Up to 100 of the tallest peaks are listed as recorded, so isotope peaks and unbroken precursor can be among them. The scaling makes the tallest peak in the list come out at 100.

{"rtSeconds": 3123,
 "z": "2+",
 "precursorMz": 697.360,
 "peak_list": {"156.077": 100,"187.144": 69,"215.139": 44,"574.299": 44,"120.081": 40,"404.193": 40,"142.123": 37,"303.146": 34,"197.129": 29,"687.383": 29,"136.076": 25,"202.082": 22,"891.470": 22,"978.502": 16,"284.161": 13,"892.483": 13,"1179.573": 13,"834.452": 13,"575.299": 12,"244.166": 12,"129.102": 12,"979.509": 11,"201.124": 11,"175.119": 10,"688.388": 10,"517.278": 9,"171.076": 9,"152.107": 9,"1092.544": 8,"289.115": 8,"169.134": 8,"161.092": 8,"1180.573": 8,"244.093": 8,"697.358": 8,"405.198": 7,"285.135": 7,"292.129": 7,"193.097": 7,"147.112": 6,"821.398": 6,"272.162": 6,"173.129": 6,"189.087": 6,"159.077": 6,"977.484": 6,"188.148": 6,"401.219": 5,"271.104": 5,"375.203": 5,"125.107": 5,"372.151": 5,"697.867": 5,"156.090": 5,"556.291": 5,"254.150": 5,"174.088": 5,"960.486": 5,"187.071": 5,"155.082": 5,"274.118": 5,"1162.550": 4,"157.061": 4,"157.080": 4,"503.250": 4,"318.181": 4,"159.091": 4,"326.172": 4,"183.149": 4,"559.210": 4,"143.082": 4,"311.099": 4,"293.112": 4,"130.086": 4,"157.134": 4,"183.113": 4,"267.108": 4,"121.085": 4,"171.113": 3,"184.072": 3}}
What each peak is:
156.077,y1+ +H
303.146,y2+ +F
404.193,y3+ +T
517.278,y4+ +L
574.299,y5+ +G
687.383,y6+ +L
834.452,y7+ +F
891.470,y8+ +G
978.502,y9+ +S
1092.544,y10+ +N
1179.573,y11+ +S
215.139,b2+ +IT
503.250,b5+ +SNS
285.135,y2-H2O+
556.291,y5-H2O+
960.486,y9-H2O+
1162.550,y11-NH3+
197.129,b2-H2O+
284.161,b3-H2O+
187.144,a2+
697.358,precursor++
161.092,internal-TS-CO
171.076,internal-TS-H2O
171.113,internal-LG
174.088,internal-SN-CO
184.072,internal-SN-H2O
189.087,internal-TS
202.082,internal-SN
254.150,internal-GLT-H2O
271.104,internal-SNS-H2O
272.162,internal-GLT
274.118,internal-SGF-H2O
289.115,internal-SNS
292.129,internal-SGF
318.181,internal-GFL
375.203,internal-GFLG
120.081,imm F
121.085,imm F iso1
157.080,y1+ iso1
188.148,a2+ iso1
405.198,y3+ iso1
575.299,y5+ iso1
688.388,y6+ iso1
979.509,y9+ iso1
1180.573,y11+ iso1
Ranking:
1. ITSNSGFLGLTFH: very high
PTMs: none; Formula: C64H96N16O19; Share of listed intensity explained: 73%; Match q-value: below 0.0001; From protein: Meprin A subunit alpha (Mep1a, P28825); Position in protein: 476-488; Protein's organism: Mus musculus; Observed mass: 1392.705 Da; Termini: one end was not made by the enzyme; Residues whose order the peaks leave open: I1-T2

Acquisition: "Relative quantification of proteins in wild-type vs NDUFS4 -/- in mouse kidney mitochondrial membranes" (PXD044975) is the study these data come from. The biological material was derived from Mus musculus. Digestion: trypsin. For these measurements the instrument was Q Exactive HF and fragmentation was done by HCD.